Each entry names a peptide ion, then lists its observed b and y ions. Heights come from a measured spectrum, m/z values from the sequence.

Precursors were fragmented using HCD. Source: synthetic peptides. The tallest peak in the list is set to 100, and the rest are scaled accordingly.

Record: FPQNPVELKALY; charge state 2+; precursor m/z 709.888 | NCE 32
182.081 59 y1
245.128 51 b2
295.165 48 y2
366.202 6 y3
373.187 46 b3
466.776 16 y8(2+)
487.230 92 b4
494.297 55 y4
523.798 6 y9(2+)
527.290 11 b9(2+)
562.809 100 b10(2+)
584.283 9 b5
607.381 33 y5
619.351 37 b11(2+)
636.353 62 y11(2+)
683.351 30 b6
736.424 28 y6
812.394 66 b7
835.492 12 y7
925.478 84 b8
932.545 93 y8
1046.588 32 y9
1053.573 25 b9
1124.610 29 b10
1174.647 11 y10
1237.694 4 b11
1271.699 4 y11

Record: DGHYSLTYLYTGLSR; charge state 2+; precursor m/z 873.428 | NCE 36
175.119 19 y1
310.115 100 b3
432.257 10 y4
473.178 18 b4
533.304 9 y5
560.210 12 b5
673.294 4 b6
696.367 15 y6
809.452 16 y7
937.405 3 b8
972.515 24 y8
1073.563 41 y9
1186.647 24 y10
1273.679 61 y11
1436.742 40 y12

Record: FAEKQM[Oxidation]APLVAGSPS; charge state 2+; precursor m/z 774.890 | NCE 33
203.103 100 y2
219.113 4 b2
290.135 7 y3
348.155 2 b3
411.694 3 b7(2+)
418.193 2 y5
460.221 6 b8(2+)
476.250 1 b4
516.763 4 b9(2+)
517.262 2 y6
566.297 2 b10(2+)
604.309 3 b5
727.398 1 y8
751.344 2 b6
822.381 6 b7
1032.518 4 b9
1131.587 2 b10
1202.624 1 b11
1346.677 2 b13

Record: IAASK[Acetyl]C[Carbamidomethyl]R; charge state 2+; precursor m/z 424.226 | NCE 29
175.119 6 y1
185.128 35 b2
256.166 3 b3
296.647 5 y4(2+)
332.166 7 y5(2+)
335.150 6 y2
367.684 1 y6(2+)
505.255 10 y3
592.287 31 y4
663.324 100 y5
734.361 70 y6

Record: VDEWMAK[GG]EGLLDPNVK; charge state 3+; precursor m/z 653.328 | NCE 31
147.113 10 y1
215.103 35 b2
246.181 4 y2
343.198 2 y6(2+)
344.145 21 b3
360.224 3 y3
457.277 100 y4
530.225 9 b4
572.304 30 y5
613.841 10 y10(2+)
649.359 14 y11(2+)
661.265 5 b5
685.388 36 y6
714.879 10 y12(2+)
732.302 4 b6
798.472 10 y7
807.919 9 y13(2+)
855.493 40 y8
872.440 4 y14(2+)
929.954 5 y15(2+)
984.536 29 y9
1160.504 2 b9
1226.674 5 y10
1297.711 5 y11
1428.751 2 y12

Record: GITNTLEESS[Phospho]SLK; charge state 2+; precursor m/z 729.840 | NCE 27
147.113 19 y1
171.113 46 b2
260.197 17 y2
272.160 37 b3
386.203 11 b4
487.251 27 b5
514.227 6 y4
594.263 6 y10(2+)
600.335 11 b6
601.259 31 y5
644.787 34 y11(2+)
701.329 15 y12(2+)
859.344 80 y7
972.429 100 y8
1073.476 74 y9
1187.519 56 y10
1288.567 51 y11

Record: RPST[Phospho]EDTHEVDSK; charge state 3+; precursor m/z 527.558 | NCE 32
147.113 13 y1
234.145 100 y2
254.161 22 b2
349.172 5 y3
357.674 8 y6(2+)
408.198 22 y7(2+)
448.240 3 y4
502.695 7 b8(2+)
567.217 14 b9(2+)
577.283 15 y5
674.264 36 b11(2+)
714.342 6 y6
766.277 6 b6

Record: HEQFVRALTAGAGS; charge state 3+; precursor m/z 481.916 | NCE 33
106.050 46 y1
163.071 29 y2
234.108 1 y3
267.109 33 b2
395.167 4 b3
399.206 4 b6(2+)
434.725 11 b7(2+)
491.267 16 b8(2+)
541.791 30 b9(2+)
577.309 21 b10(2+)
605.820 100 b11(2+)
641.339 20 b12(2+)
669.849 6 b13(2+)
797.405 1 b6
981.526 2 b8
1210.633 5 b11

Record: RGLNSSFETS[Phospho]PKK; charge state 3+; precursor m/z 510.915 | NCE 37
147.113 24 y1
214.130 11 b2
221.132 3 b4(2+)
264.648 5 b5(2+)
275.208 9 y2
327.214 41 b3
372.261 60 y3
441.257 87 b4
528.289 72 b5
539.259 3 y4
615.321 100 b6
640.307 4 y5
762.389 29 b7
769.349 5 y6
891.432 13 b8
916.418 12 y7